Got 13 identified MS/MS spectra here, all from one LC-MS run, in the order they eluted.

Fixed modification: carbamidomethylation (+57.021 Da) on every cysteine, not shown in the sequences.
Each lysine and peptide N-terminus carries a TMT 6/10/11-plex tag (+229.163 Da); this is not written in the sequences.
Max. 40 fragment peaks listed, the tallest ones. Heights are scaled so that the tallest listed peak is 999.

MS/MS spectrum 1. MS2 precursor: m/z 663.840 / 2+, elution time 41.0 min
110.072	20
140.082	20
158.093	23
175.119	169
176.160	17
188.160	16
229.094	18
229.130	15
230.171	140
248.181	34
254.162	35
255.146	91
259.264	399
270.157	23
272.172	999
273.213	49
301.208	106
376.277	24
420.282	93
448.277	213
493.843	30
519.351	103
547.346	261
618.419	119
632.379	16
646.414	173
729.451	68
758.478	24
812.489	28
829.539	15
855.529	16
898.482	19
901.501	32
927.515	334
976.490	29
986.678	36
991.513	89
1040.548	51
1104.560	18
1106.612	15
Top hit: AFVVM(+15.99)M(+15.99)DPR (confidence 99%)
Peak identities:
- 158.09: y1-NH3+
- 175.12: y1+
- 230.17: tag ion
- 254.16: y2-H2O+
- 255.15: y2-NH3+
- 272.17: y2+
- 273.21: a1+
- 301.21: b1+
- 420.28: a2+
- 448.28: b2+
- 519.35: a3+
- 547.35: b3+
- 618.42: a4+
- 646.41: b4+
- 729.45: b5-CH4SO+
- 991.51: b7-CH4SO+

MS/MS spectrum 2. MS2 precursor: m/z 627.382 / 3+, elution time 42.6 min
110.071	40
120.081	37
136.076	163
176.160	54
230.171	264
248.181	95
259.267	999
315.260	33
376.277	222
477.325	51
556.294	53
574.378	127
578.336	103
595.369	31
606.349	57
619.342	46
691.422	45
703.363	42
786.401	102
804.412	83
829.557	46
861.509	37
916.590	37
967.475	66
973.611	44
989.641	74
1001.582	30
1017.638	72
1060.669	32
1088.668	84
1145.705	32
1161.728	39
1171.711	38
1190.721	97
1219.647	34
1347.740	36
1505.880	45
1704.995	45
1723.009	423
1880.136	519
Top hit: LKESTATISDK (confidence 99%)
Peak identities:
- 230.17: tag ion
- 315.26: a1+
- 376.28: y1+
- 578.34: y3+
- 595.37: b7++
- 691.42: y4+
- 829.56: b3+
- 916.59: b4+
- 989.64: a5+
- 1017.64: b5+
- 1088.67: b6+
- 1171.71: b7-H2O+
- 1880.14: parent+

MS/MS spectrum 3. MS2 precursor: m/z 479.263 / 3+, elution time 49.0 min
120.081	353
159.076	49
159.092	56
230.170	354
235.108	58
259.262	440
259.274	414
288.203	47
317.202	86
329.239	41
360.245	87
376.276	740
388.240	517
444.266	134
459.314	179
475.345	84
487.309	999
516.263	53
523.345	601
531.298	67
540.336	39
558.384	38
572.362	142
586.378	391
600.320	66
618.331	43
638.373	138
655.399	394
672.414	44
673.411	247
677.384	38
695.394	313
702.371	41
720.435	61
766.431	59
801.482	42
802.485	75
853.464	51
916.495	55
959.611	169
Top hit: DGNCWVVK (confidence 90%)
Peak identities:
- 159.09: imm(W)
- 230.17: tag ion
- 317.20: a1+
- 376.28: y1+
- 475.35: y2+
- 516.26: b3+

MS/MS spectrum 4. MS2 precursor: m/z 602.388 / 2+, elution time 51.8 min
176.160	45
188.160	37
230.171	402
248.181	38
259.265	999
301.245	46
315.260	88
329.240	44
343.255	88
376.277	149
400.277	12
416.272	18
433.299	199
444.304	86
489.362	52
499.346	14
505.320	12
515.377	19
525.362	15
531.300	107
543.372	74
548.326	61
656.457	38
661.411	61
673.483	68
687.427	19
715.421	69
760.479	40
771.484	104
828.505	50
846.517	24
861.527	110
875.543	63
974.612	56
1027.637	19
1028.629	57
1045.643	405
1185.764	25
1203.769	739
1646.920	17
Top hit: ITVIDGK (confidence 99%)
Peak identities:
- 230.17: tag ion
- 315.26: a1+
- 343.26: b1+
- 376.28: y1+
- 416.27: y2-NH3+
- 433.30: y2+
- 444.30: b2+
- 515.38: a3+
- 525.36: b3-H2O+
- 531.30: y3-NH3+
- 543.37: b3+
- 548.33: y3+
- 656.46: b4+
- 661.41: y4+
- 760.48: y5+
- 771.48: b5+
- 828.51: b6+
- 861.53: y6+
- 1203.77: parent+

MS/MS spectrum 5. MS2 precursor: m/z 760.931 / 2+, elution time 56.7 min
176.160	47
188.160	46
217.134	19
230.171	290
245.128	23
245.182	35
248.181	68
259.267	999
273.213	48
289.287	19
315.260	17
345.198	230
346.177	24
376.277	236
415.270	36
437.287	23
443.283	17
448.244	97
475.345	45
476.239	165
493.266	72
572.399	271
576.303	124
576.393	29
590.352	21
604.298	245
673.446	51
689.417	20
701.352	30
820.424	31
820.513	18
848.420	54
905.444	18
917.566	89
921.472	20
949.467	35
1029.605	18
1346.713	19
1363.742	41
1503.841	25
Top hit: DMQPFTPVK (confidence 99%)
Peak identities:
- 217.13: int(PF-CO)
- 230.17: tag ion
- 245.13: int(PF)
- 345.20: b1+
- 346.18: int(PFT)
- 376.28: y1+
- 448.24: a2+
- 475.35: y2+
- 476.24: b2+
- 572.40: y3+
- 576.30: a3+
- 604.30: b3+
- 673.45: y4+
- 701.35: b4+
- 820.42: a5+
- 820.51: y5+
- 848.42: b5+
- 917.57: y6+
- 921.47: a6+
- 949.47: b6+

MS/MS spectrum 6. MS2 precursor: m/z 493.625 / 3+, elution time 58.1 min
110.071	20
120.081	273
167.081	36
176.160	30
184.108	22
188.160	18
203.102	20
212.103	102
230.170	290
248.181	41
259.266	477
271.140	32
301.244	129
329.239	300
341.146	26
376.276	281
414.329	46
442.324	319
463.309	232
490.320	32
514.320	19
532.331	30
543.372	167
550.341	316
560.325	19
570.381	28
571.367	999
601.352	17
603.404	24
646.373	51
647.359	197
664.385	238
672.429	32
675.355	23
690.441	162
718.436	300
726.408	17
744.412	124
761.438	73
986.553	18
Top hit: VIEFPNSSK (confidence 99%)
Peak identities:
- 120.08: imm(F)
- 184.11: int(PN-CO)
- 212.10: int(PN)
- 230.17: tag ion
- 301.24: a1+
- 329.24: b1+
- 376.28: y1+
- 414.33: a2+
- 442.32: b2+
- 463.31: y2+
- 532.33: y3-H2O+
- 543.37: a3+
- 550.34: y3+
- 571.37: b3+
- 646.37: y4-H2O+
- 647.36: y4-NH3+
- 664.39: y4+
- 690.44: a4+
- 718.44: b4+
- 744.41: y5-NH3+
- 761.44: y5+

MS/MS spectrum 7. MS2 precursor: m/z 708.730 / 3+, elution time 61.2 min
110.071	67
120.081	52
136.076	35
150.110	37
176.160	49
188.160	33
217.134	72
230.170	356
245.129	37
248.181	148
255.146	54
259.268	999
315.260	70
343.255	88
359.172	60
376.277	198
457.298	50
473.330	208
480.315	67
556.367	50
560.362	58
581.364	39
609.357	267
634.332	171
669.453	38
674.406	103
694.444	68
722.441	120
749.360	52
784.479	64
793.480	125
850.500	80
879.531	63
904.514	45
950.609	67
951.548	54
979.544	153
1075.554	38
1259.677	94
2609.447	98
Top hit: IHEIAGEPFNINSPK (confidence 99%)
Peak identities:
- 110.07: imm(H)
- 120.08: imm(F)
- 230.17: tag ion
- 315.26: a1+
- 343.26: b1+
- 359.17: int(PFN)
- 376.28: y1+
- 473.33: y2+
- 480.32: b2+
- 560.36: y3+
- 581.36: a3+
- 609.36: b3+
- 674.41: y4+
- 694.44: a4+
- 722.44: b4+
- 793.48: b5+
- 850.50: b6+
- 951.55: a7+
- 979.54: b7+

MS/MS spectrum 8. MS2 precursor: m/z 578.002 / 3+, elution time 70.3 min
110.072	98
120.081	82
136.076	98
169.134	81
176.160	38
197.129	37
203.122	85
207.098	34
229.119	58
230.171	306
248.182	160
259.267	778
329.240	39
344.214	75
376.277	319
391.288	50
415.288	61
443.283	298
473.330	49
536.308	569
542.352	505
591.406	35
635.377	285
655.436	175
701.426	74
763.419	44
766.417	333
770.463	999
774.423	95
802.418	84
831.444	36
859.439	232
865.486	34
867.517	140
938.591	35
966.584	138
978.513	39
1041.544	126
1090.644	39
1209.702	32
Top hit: NVVIDPVMVCK (confidence 99%)
Peak identities:
- 169.13: int(PV-CO)
- 197.13: int(PV)
- 229.12: int(ID)
- 230.17: tag ion
- 344.21: b1+
- 376.28: y1+
- 415.29: a2+
- 443.28: b2+
- 536.31: y2+
- 542.35: b3+
- 635.38: y3+
- 655.44: b4+
- 766.42: y4+
- 770.46: b5+
- 865.49: y5+
- 867.52: b6+
- 938.59: a7+
- 966.58: b7+

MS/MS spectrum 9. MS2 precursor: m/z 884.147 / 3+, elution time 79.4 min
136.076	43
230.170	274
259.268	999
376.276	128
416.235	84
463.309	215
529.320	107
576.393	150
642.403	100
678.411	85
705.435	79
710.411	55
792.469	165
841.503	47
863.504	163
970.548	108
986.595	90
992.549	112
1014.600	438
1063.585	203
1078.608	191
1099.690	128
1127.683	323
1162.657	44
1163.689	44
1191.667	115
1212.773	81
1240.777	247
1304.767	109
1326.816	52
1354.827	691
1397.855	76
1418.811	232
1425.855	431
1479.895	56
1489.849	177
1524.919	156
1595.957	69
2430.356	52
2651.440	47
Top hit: DAIIAQEYLTNWTSPGEKR (confidence 90%)
Peak identities:
- 136.08: imm(Y)
- 230.17: tag ion
- 416.24: b2+
- 529.32: b3+
- 642.40: b4+
- 841.50: b6+
- 970.55: b7+
Likely interfering peptide: M(+15.99)NKTELINAVAEASELSK [z=3] - y1+ 376.28, y2+ 463.31, y3+ 576.39, y4+ 705.44, y5+ 792.47, y6+ 863.50, y7+ 992.55, y8+ 1063.59, y9+ 1162.66, b7+ 1304.77, b8+ 1418.81, b9+ 1489.85

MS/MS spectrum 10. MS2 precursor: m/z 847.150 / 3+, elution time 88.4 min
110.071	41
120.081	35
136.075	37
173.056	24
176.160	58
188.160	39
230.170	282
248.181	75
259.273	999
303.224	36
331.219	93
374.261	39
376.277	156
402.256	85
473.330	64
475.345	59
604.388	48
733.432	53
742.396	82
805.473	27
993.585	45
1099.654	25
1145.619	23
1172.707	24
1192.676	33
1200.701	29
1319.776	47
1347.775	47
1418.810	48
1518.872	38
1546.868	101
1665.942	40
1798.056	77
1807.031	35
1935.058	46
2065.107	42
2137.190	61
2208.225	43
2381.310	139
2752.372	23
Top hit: TAPAGDKTFAQFLEEVK (confidence 99%)
Peak identities:
- 120.08: imm(F)
- 230.17: tag ion
- 303.22: a1+
- 331.22: b1+
- 374.26: a2+
- 376.28: y1+
- 402.26: b2+
- 475.35: y2+
- 604.39: y3+
- 733.43: y4+
- 742.40: b6+
- 993.59: y6+
- 1099.65: b7+
- 1172.71: a8+
- 1192.68: y8+
- 1200.70: b8+
- 1319.78: a9+
- 1347.78: b9+
- 1418.81: b10+
- 1518.87: a11+
- 1546.87: b11+
- 1798.06: y11+
- 1807.03: b13+
- 2065.11: b15+

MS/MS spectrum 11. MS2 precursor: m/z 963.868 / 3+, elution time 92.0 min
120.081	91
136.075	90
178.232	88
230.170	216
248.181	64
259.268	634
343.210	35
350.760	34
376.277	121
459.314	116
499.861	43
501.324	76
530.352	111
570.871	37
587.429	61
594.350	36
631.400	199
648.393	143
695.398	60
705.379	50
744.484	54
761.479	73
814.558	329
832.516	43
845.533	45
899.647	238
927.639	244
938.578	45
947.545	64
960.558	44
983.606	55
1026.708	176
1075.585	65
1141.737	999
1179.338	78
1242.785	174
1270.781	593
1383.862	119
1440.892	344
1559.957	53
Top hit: KLNLVDELGFYDDTITAM(+15.99)K (confidence 99%)
Peak identities:
- 120.08: imm(F)
- 136.08: imm(Y)
- 230.17: tag ion
- 350.76: b2++
- 376.28: y1+
- 459.31: y2-CH4SO+
- 530.35: y3-CH4SO+
- 587.43: b1+
- 594.35: y3+
- 631.40: y4-CH4SO+
- 695.40: y4+
- 744.48: y5-CH4SO+
- 814.56: b3+
- 845.53: y6-CH4SO+
- 899.65: a4+
- 927.64: b4+
- 960.56: y7-CH4SO+
- 1026.71: b5+
- 1075.59: y8-CH4SO+
- 1141.74: b6+
- 1242.79: a7+
- 1270.78: b7+
- 1383.86: b8+
- 1440.89: b9+
Likely interfering peptide: ATVFIADM(+15.99)EQFAEVNEVYGQYFDTHKPAR [z=4] - y3+ 343.21, b3+ 501.32, b4+ 648.39, b5+ 761.48, b6+ 832.52, y6+ 938.58, b7+ 947.55

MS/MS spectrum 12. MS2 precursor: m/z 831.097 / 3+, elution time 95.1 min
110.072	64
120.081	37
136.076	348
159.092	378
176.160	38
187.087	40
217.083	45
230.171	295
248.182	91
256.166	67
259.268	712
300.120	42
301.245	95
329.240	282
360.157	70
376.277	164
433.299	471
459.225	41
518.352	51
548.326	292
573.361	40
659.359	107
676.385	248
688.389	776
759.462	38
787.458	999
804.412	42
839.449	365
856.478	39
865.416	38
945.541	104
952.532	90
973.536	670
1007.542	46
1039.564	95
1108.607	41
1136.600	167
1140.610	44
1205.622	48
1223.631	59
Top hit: VPFDVWYSETSLYQNGK (confidence 90%)
Peak identities:
- 120.08: imm(F)
- 136.08: imm(Y)
- 159.09: imm(W)
- 217.08: int(SE)
- 230.17: tag ion
- 301.25: a1+
- 329.24: b1+
- 360.16: int(PFD)
- 376.28: y1+
- 433.30: y2+
- 459.23: int(PFDV)
- 573.36: b3+
- 688.39: b4+
- 759.46: a5+
- 787.46: b5+
- 945.54: a6+
- 973.54: b6+
- 1108.61: a7+
- 1136.60: b7+
- 1205.62: b8-H2O+
- 1223.63: b8+

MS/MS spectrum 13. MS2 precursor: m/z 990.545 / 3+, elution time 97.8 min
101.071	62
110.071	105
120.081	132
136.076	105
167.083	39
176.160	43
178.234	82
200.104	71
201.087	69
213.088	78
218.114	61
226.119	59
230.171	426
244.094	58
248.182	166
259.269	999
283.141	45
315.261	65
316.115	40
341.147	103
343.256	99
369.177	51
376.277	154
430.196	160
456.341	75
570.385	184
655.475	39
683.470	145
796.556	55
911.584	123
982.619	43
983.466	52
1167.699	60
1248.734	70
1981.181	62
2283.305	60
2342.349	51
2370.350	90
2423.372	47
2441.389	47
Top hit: LLNIIDANAVLDKESSQSAVPDQA (confidence 99%)
Peak identities:
- 101.07: imm(Q)
- 200.10: y2-H2O+
- 201.09: y2-NH3+
- 218.11: y2+
- 230.17: tag ion
- 315.26: a1+
- 316.12: y3-NH3+
- 341.15: int(PDQ)
- 343.26: b1+
- 430.20: y4+
- 456.34: b2+
- 570.39: b3+
- 655.48: a4+
- 683.47: b4+
- 796.56: b5+
- 911.58: b6+
- 982.62: b7+
- 1167.70: b9+
- 1981.18: b14+
- 2283.31: b17+
- 2342.35: a18+
- 2370.35: b18+
- 2423.37: b19-H2O+
- 2441.39: b19+

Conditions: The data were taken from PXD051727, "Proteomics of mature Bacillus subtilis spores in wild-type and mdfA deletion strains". The sample derives from Bacillus subtilis PY79. Conditions of this sample: strain: PY79; material: mature spores; extract: high pH reversed-phase peptide fraction; fraction: 5. The peptides come from proteins digested with trypsin. Instrument = Orbitrap Fusion.